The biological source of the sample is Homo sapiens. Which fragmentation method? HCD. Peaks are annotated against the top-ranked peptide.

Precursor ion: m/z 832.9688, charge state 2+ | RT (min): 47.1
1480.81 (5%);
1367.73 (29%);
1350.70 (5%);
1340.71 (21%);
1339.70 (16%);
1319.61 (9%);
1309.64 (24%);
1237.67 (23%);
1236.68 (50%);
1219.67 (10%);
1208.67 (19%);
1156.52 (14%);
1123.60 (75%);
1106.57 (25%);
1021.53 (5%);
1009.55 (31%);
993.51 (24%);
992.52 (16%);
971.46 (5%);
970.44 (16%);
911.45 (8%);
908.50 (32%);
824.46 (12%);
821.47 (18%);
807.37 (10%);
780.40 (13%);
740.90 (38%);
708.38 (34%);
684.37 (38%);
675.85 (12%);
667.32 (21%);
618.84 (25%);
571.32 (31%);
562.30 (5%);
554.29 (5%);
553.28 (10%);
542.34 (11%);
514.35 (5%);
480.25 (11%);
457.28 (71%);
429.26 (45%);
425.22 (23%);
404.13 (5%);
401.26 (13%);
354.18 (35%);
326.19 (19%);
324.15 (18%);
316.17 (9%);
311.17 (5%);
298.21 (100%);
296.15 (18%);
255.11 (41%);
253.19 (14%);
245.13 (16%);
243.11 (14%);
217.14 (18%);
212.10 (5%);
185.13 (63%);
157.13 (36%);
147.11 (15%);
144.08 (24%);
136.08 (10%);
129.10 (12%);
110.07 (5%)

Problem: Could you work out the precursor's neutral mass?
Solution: It comes to 1663.923 Da, via (m/z − 1.00728) × 2.

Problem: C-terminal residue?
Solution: Lysine [K].

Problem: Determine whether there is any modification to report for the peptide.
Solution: Modifications to report: none.

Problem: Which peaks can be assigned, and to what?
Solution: [(110.07, "immonium H"), (129.10, "y1-H2O"), (147.11, "y1"), (157.13, "a2"), (185.13, "b2"), (212.10, "int. NP"), (217.14, "int. IM-CO"), (245.13, "int. IM"), (298.21, "b3"), (311.17, "int. PNV"), (401.26, "a4"), (425.22, "int. NPNV"), (429.26, "b4"), (457.28, "y4"), (514.35, "a5"), (542.34, "b5"), (554.29, "y5-NH3"), (562.30, "y10²⁺"), (571.32, "y5"), (618.84, "y11²⁺"), (675.85, "y12-NH3²⁺"), (684.37, "y12²⁺"), (708.38, "y6"), (740.90, "y13²⁺"), (821.47, "y7"), (824.46, "parent-NH3²⁺"), (908.50, "y8"), (992.52, "y9-NH3"), (1009.55, "y9"), (1106.57, "y10-NH3"), (1123.60, "y10"), (1208.67, "b11"), (1219.67, "y11-NH3"), (1236.68, "y11"), (1350.70, "y12-NH3"), (1367.73, "y12"), (1480.81, "y13")]

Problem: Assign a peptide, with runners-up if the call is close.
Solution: AIIMLNTSLHNPNVK
How sure: near certain

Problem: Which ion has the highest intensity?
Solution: At m/z 298.21 the ion is b3, which denotes the first 3 residues (AII), charge 1+.

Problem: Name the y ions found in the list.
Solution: y1, y4, y5, y6, y7, y8, y9, y10, y11, y12 and y13.

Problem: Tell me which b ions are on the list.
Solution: b2, b3, b4, b5 and b11.

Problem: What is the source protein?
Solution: Cytohesin-1 (CYTH1, Q15438), residues 192 to 206.